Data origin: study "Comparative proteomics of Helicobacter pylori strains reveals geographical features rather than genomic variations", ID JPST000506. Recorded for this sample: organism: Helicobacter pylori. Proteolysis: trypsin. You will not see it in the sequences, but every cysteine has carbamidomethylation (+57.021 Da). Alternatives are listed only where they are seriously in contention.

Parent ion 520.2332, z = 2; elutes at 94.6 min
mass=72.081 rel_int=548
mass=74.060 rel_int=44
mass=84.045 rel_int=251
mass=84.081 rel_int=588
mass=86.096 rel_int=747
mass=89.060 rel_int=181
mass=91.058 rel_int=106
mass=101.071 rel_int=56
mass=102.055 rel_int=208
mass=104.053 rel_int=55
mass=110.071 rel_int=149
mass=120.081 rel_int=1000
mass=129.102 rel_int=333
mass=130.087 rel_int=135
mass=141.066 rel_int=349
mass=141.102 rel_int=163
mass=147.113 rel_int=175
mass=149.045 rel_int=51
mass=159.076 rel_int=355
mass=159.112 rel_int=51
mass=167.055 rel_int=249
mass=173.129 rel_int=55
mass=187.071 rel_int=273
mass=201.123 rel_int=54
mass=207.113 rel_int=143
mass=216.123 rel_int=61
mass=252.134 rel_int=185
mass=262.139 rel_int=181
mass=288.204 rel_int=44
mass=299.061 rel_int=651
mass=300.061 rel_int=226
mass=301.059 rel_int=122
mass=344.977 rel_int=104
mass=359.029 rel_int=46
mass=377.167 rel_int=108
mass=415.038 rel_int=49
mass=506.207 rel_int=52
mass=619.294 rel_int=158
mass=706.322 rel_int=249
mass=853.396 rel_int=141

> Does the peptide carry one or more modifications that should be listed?
No, there is none to report.

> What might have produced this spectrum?
  GEFSLEDDK, probability 0.99

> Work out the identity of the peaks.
{"y1": 147.113, "y2": 262.139, "y3": 377.167, "y4": 506.207, "y5": 619.294, "y6": 706.322, "y7": 853.396, "b2": 187.071, "y1-H2O": 129.102, "y1-NH3": 130.087, "a2": 159.076, "internal-SL-CO": 173.129, "internal-SL": 201.123, "imm(E-H2O)": 84.045, "imm(K-NH3)": 84.081, "imm(L/I)": 86.096, "imm(E)": 102.055, "imm(F)": 120.081}

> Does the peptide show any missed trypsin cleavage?
Missed sites: 0.

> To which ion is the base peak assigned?
You are looking at imm(F) at m/z 120.081, which corresponds to the immonium ion of phenylalanine.

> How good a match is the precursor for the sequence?
The m/z should be 520.2326 in theory, so the error is +1.2 ppm.

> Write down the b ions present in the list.
b2.